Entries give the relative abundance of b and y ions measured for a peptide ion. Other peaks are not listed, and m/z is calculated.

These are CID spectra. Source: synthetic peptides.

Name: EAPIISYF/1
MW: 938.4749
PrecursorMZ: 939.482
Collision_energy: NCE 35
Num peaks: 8
329.1496 7 y_2
411.2238 19 b_4
524.3079 50 b_5
529.2657 22 y_4
611.3399 25 b_6
642.3497 2 y_5
739.4025 100 y_6
774.4033 93 b_7

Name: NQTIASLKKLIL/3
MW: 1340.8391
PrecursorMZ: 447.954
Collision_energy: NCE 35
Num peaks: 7
243.1088 14 b_2
407.7917 7 y_7(2+)
499.8523 24 y_9(2+)
550.3761 100 y_10(2+)
605.8795 10 b_11(2+)
614.4600 12 y_5
615.3097 2 b_6

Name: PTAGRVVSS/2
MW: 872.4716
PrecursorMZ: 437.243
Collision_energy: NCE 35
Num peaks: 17
193.0819 13 y_2
199.1077 27 b_2
242.1373 2 b_5(2+)
270.1448 2 b_3
292.1503 6 y_3
327.1663 17 b_4
341.2057 48 b_7(2+)
384.7218 45 b_8(2+)
388.7167 2 y_8(2+)
483.2674 5 b_5
547.3198 2 y_5
582.3358 7 b_6
604.3413 21 y_6
675.3784 100 y_7
681.4042 33 b_7
768.4363 5 b_8
776.4261 35 y_8